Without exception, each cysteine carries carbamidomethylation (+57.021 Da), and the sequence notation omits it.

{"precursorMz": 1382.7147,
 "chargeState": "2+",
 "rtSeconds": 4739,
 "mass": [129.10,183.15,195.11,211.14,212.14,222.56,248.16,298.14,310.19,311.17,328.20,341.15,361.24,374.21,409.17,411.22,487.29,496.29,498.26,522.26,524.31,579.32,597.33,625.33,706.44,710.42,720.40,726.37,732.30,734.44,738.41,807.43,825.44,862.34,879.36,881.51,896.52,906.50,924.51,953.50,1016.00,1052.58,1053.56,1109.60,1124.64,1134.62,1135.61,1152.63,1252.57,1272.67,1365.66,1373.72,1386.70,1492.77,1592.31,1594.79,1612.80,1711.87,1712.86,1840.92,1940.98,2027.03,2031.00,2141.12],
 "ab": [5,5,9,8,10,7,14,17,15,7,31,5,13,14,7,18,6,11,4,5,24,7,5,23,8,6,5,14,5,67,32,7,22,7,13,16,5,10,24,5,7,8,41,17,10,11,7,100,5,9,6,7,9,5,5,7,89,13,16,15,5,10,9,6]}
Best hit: KAQPAELSVEVPENYGGNFPLYLTK [confident, 99%]
Molecular formula: C127H194N30O39
Error: +1.0 ppm
Explained intensity: 87%
Bonds covered: 17 of 24
From protein: Cadherin-16 (CDH16, O75309)
Residues: 19-43
Taxon: Homo sapiens
Precursor neutral mass: 2763.415 Da
Order not shown by the fragments: K1-Q3, P4-A5, P12-E13, G17-N18, P20-L21, T24-K25
Peak assignments: 1152.63 [b11], 1612.80 [y14], 734.44 [y6], 1053.56 [b10], 738.41 [b7], 328.20 [b3], 924.51 [b9], 524.31 [y4], 625.33 [b6], 825.44 [b8], 411.22 [int. PAEL], 1109.60 [y10], 298.14 [int. PAE], 881.51 [y7], 1712.86 [b16], 310.19 [b3-H2O], 1840.92 [y16], 248.16 [y2], 374.21 [int. PLY], 1711.87 [y15], 361.24 [y3], 496.29 [b5], 1134.62 [b11-H2O], 1124.64 [a11], 2027.03 [y18], 906.50 [b9-H2O], 1272.67 [y11], 1386.70 [y12], 2031.00 [b19], 1052.58 [y9], 211.14 [int. PL], 1135.61 [b11-NH3], 311.17 [b3-NH3], 1016.00 [b19²⁺], 1373.72 [p-H2O²⁺], 807.43 [b8-H2O], 1594.79 [y14-H2O], 710.42 [a7], 487.29 [int. PLYL], 597.33 [int. PAELSV], 1492.77 [b14], 896.52 [a9], 129.10 [y1-H2O], 720.40 [b7-H2O], 183.15 [int. PL-CO], 341.15 [int. PEN], 498.26 [int. PAELS]

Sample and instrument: The origin of the sample is Homo sapiens. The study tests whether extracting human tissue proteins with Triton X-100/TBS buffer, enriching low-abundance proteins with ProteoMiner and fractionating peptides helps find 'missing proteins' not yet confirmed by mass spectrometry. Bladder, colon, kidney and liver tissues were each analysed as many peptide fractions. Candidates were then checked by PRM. Fragmentation method: HCD.